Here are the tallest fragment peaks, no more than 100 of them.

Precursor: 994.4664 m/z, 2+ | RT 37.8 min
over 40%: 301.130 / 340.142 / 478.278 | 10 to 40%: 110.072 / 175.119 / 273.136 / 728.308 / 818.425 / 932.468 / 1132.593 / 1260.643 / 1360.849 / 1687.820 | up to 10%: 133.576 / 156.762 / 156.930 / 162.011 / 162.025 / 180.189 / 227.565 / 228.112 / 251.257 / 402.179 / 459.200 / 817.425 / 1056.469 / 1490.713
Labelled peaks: 175.119: y1, 478.278: y4, 818.425: y7, 932.468: y8, 1132.593: y10, 1260.643: y11, 1687.820: y16, 301.130: b2, 402.179: b3, 459.200: b4, 728.308: b7, 1056.469: b10, 273.136: a2, 110.072: H immonium
Best hit: HYTGPGDQTVNPQN[Deamidated]GFVR (near certain, 98%)
PTMs: deamidation on N14 | Elemental formula: C86H126N26O29 | Error: -0.1 ppm | Matched intensity: 76% | Bond coverage: 9 of 17 | Neutral mass: 1986.918 Da

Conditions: The sample originates from Homo sapiens. The proteins underwent trypsin digestion. Ion dissociation was performed by HCD.